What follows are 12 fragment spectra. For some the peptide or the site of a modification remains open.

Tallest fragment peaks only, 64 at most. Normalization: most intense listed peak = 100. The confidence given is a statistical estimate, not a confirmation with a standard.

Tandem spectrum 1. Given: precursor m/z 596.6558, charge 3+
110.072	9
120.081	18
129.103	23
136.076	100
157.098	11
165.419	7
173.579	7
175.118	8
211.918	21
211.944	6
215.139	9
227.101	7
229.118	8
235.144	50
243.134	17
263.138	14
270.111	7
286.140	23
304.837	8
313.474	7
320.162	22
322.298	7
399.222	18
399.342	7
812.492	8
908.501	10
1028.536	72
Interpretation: VYGVEIVPEAIEDAKR
Posterior probability: 0.90
Peaks accounted for:
| m/z | ion |
|---|---|
| 129.10 | int. GV-CO |
| 136.08 | Imm-Y |
| 157.10 | int. GV |
| 175.12 | y1 |
| 215.14 | int. EI-CO |
| 227.10 | int. PE |
| 229.12 | int. VE |
| 235.14 | a2 |
| 243.13 | int. EI |
| 263.14 | b2 |
| 286.14 | int. GVE |
| 320.16 | b3 |
| 399.22 | int. GVEI |
| 1028.54 | y9 |

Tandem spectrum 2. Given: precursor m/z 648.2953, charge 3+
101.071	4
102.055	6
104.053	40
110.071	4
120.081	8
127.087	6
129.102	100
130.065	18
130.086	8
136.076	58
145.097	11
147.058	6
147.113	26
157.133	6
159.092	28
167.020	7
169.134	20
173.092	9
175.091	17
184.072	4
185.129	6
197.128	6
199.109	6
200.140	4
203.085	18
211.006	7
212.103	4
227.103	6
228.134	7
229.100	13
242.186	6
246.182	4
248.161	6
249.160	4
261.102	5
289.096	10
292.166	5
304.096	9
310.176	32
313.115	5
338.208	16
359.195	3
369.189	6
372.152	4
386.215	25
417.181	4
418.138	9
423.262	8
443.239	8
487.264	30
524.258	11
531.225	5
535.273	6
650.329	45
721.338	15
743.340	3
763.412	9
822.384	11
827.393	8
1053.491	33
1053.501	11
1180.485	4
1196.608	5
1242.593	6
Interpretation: TPM[+15.9949]HFFDSSNLYTPNR
Posterior probability: 0.90
Peaks accounted for:
| m/z | ion |
|---|---|
| 104.05 | Imm-M |
| 110.07 | Imm-H |
| 120.08 | Imm-F |
| 136.08 | Imm-Y |
| 199.11 | b2 |
| 369.19 | y3-NH3 |
| 386.22 | y3 |
| 487.26 | y4 |
| 650.33 | y5 |
| 763.41 | y6 |
| 1180.49 | b10 |

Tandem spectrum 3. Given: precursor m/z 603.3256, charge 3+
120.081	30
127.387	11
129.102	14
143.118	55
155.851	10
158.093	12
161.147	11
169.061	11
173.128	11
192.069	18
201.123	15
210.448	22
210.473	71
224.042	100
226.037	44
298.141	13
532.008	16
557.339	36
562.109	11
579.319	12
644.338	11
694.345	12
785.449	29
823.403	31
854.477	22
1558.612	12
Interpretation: RVTISLDSLEDERFK
Posterior probability: 0.90
Peaks accounted for:
| m/z | ion |
|---|---|
| 120.08 | b2-NH3++ |
| 129.10 | y1-H2O |
| 557.34 | b5 |
| 579.32 | y4 |
| 694.35 | y5 |
| 785.45 | b7 |
| 823.40 | y6 |
| 854.48 | b8-H2O |

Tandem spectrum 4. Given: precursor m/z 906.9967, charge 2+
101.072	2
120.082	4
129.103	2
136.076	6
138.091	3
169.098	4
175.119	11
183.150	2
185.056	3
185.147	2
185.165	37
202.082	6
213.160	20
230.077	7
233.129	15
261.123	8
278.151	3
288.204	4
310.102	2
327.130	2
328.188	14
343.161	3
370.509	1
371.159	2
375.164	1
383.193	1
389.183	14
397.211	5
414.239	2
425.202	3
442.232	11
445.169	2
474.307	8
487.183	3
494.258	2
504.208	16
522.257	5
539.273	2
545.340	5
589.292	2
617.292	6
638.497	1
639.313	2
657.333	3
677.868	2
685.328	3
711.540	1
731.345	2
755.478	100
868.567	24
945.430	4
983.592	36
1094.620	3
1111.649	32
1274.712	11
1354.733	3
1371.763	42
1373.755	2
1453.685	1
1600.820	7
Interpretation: VIDNPYQDIPLASVLR
Posterior probability: 0.99
Peaks accounted for:
| m/z | ion |
|---|---|
| 101.07 | Imm-Q |
| 136.08 | Imm-Y |
| 175.12 | y1 |
| 185.17 | a2 |
| 202.08 | int. DN-CO |
| 213.16 | b2 |
| 230.08 | int. DN |
| 233.13 | int. PY-CO |
| 261.12 | int. PY |
| 288.20 | y2 |
| 327.13 | int. DNP |
| 328.19 | b3 |
| 343.16 | int. IDN |
| 375.16 | int. NPY |
| 389.18 | int. PYQ |
| 425.20 | b4-NH3 |
| 442.23 | b4 |
| 474.31 | y4 |
| 504.21 | int. PYQD |
| 522.26 | b5-NH3 |
| 545.34 | y5 |
| 617.29 | int. PYQDI |
| 677.87 | y12-NH3++ |
| 685.33 | b6-NH3 |
| 755.48 | y7 |
| 868.57 | y8 |
| 945.43 | b8 |
| 983.59 | y9 |
| 1094.62 | y10-NH3 |
| 1111.65 | y10 |
| 1274.71 | y11 |
| 1354.73 | y12-NH3 |
| 1371.76 | y12 |
| 1600.82 | y14 |

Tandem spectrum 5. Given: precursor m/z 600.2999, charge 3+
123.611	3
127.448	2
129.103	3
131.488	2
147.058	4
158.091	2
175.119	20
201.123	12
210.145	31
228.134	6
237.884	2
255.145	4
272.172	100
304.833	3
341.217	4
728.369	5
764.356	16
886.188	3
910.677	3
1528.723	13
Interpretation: DIC[+71.0371]EQLTRPERDPR
Posterior probability: 0.60
Lower-ranked matches: anything else 0.40
Peaks accounted for:
| m/z | ion |
|---|---|
| 158.09 | y1-NH3 |
| 175.12 | y1 |
| 201.12 | a2 |
| 255.15 | y2-NH3 |
| 272.17 | y2 |
| 764.36 | b12++ |

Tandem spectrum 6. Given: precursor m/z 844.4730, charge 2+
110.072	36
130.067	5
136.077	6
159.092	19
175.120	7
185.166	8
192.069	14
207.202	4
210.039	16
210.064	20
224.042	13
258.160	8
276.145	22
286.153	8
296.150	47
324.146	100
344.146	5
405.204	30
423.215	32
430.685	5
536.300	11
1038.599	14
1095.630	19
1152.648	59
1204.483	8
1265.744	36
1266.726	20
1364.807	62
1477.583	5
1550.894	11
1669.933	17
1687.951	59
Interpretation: HWVIGGPVNNGGIVLR
Posterior probability: 0.90
Peaks accounted for:
| m/z | ion |
|---|---|
| 110.07 | Imm-H |
| 159.09 | Imm-W |
| 175.12 | y1 |
| 258.16 | int. WV-CO |
| 286.15 | int. WV |
| 296.15 | a2 |
| 324.15 | b2 |
| 405.20 | b3-H2O |
| 423.22 | b3 |
| 536.30 | b4 |
| 1038.60 | y10 |
| 1095.63 | y11 |
| 1152.65 | y12 |
| 1265.74 | y13 |
| 1364.81 | y14 |
| 1550.89 | y15 |
| 1687.95 | p |

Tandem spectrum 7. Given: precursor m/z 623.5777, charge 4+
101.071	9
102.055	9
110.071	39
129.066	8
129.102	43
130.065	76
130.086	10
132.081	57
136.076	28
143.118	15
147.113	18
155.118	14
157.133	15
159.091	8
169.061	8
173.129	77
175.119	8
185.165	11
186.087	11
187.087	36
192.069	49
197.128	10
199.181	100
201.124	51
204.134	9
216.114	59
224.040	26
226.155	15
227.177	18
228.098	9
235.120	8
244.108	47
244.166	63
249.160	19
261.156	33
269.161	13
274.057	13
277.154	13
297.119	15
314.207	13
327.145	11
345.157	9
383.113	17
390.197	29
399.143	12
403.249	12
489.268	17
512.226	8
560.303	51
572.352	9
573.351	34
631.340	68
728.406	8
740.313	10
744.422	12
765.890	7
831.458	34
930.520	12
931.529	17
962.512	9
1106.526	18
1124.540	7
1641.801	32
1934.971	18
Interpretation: GWTVIYIQHTSDKPHSLFHPK
Posterior probability: 0.90
Peaks accounted for:
| m/z | ion |
|---|---|
| 101.07 | Imm-Q |
| 110.07 | Imm-H |
| 129.10 | y1-H2O |
| 130.09 | y1-NH3 |
| 136.08 | Imm-Y |
| 147.11 | y1 |
| 159.09 | Imm-W |
| 216.11 | a2 |
| 226.16 | y2-H2O |
| 244.11 | b2 |
| 244.17 | y2 |
| 314.21 | int. TVI |
| 327.15 | b3-H2O |
| 345.16 | b3 |
| 728.41 | y6 |
| 765.89 | y13++ |
| 962.51 | y8 |
| 1641.80 | y14-NH3 |
| 1934.97 | y16 |

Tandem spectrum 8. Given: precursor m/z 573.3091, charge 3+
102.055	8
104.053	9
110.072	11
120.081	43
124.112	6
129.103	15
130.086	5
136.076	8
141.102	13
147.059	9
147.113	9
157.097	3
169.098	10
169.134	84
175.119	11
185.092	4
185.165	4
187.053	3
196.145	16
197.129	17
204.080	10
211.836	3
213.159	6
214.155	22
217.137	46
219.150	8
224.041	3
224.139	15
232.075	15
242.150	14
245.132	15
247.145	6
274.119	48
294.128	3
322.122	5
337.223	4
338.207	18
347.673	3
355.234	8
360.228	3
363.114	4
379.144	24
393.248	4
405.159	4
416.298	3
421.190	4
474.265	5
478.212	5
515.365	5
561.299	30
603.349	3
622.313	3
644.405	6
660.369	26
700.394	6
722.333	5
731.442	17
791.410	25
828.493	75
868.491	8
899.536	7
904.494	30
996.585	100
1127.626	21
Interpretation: LMGC[+71.0371]FVPAPSEVIRK
Posterior probability: 0.90
Peaks accounted for:
| m/z | ion |
|---|---|
| 102.06 | Imm-E |
| 104.05 | Imm-M |
| 120.08 | Imm-F |
| 129.10 | y1-H2O |
| 130.09 | y1-NH3 |
| 147.11 | y1 |
| 217.14 | a2 |
| 245.13 | b2 |
| 363.11 | int. MGC[+71.0371] |
| 379.14 | int. GC[+71.0371]F |
| 416.30 | y3 |
| 421.19 | int. C[+71.0371]FV |
| 478.21 | int. GC[+71.0371]FV |
| 515.37 | y4 |
| 644.41 | y5 |
| 722.33 | b6 |
| 731.44 | y6 |
| 828.49 | y7 |
| 899.54 | y8 |
| 996.59 | y9 |

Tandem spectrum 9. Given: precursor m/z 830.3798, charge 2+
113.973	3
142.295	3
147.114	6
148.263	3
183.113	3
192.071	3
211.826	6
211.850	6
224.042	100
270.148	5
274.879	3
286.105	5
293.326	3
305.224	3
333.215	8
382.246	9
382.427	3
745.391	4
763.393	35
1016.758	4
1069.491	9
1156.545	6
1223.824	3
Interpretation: ISSSESGYDNC[+71.0371]ISVK
Posterior probability: 0.90
Peaks accounted for:
| m/z | ion |
|---|---|
| 147.11 | y1 |
| 183.11 | b2-H2O |
| 270.15 | b3-H2O |
| 333.22 | y3 |
| 1069.49 | y9 |
| 1156.55 | y10 |

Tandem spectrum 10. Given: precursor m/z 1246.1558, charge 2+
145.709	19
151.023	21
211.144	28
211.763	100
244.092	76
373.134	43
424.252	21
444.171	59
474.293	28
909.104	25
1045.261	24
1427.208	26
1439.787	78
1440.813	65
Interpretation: NEEAPLVNGQPVQLTEQGIDLVK
Posterior probability: 0.60
Lower-ranked matches: anything else 0.40
Peaks accounted for:
| m/z | ion |
|---|---|
| 211.14 | int. PL |
| 244.09 | b2 |
| 373.13 | b3 |
| 424.25 | int. PLVN |
| 444.17 | b4 |
| 474.29 | y4 |

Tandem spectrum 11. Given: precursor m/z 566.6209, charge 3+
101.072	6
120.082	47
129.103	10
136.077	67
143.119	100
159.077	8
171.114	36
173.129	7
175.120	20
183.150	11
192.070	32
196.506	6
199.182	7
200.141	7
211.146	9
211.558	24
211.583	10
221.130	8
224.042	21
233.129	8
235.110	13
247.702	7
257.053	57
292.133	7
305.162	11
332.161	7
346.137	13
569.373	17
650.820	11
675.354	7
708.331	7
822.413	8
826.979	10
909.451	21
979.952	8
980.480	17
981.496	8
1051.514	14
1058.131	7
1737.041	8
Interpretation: GLLDFTAASFAGREDK
Posterior probability: 0.90
Peaks accounted for:
| m/z | ion |
|---|---|
| 120.08 | Imm-F |
| 129.10 | y1-H2O |
| 143.12 | a2 |
| 171.11 | b2 |
| 675.35 | y6 |
| 822.41 | y7 |
| 909.45 | y8 |
| 980.48 | y9 |
| 1051.51 | y10 |

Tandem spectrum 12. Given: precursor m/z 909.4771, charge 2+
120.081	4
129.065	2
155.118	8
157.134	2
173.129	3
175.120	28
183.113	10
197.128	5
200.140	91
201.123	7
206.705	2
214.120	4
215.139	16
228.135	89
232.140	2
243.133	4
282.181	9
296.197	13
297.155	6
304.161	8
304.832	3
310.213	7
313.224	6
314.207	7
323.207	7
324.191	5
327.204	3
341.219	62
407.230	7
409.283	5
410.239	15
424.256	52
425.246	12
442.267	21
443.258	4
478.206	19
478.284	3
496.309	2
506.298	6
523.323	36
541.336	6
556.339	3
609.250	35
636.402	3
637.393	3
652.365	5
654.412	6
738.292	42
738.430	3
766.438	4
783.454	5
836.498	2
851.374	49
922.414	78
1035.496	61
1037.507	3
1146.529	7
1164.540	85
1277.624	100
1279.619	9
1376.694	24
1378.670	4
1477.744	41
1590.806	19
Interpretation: NLLTVLELALEMC[+71.0371]ER
Posterior probability: 0.90
Peaks accounted for:
| m/z | ion |
|---|---|
| 173.13 | int. TV-CO |
| 175.12 | y1 |
| 183.11 | int. TV-H2O |
| 197.13 | int. LT-H2O |
| 200.14 | a2 |
| 201.12 | int. TV |
| 215.14 | int. LT |
| 228.14 | b2 |
| 243.13 | int. LE |
| 296.20 | int. LTV-H2O |
| 304.16 | y2 |
| 313.22 | a3 |
| 314.21 | int. LTV |
| 323.21 | b3-H2O |
| 324.19 | b3-NH3 |
| 341.22 | b3 |
| 424.26 | b4-H2O |
| 442.27 | b4 |
| 478.21 | y3 |
| 523.32 | b5-H2O |
| 541.34 | b5 |
| 609.25 | y4 |
| 636.40 | b6-H2O |
| 637.39 | b6-NH3 |
| 654.41 | b6 |
| 738.29 | y5 |
| 766.44 | b7-NH3 |
| 783.45 | b7 |
| 851.37 | y6 |
| 922.41 | y7 |
| 1035.50 | y8 |
| 1146.53 | y9-H2O |
| 1164.54 | y9 |
| 1277.62 | y10 |
| 1376.69 | y11 |
| 1477.74 | y12 |

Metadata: The sample is from Bacillus subtilis subsp. subtilis str. 168. Digest: trypsin. The instrument in this experiment was Q Exactive.